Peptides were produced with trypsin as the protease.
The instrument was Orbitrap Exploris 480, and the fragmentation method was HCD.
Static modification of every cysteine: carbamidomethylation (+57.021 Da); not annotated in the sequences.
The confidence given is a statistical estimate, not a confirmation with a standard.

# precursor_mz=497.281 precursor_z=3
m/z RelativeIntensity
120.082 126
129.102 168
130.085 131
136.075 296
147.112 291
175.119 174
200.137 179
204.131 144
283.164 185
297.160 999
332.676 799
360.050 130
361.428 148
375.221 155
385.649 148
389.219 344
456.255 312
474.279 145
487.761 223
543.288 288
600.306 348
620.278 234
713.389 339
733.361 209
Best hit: RGQ(deam)IHALIGPNGAGK
Posterior probability: 55%
Close rivals: AGERHIIIGPNGAGK (confidence 40%)
Measured neutral mass: 1488.821 Da
Ions assigned, assuming the first: {"y1-H2O": 129.102, "y1-NH3": 130.085, "y1": 147.112, "y2": 204.131, "b5^2": 297.160, "b6^2": 332.676, "b7^2": 389.219, "b4": 456.255, "b9^2": 474.279, "y6": 543.288, "y7": 600.306, "y8": 713.389}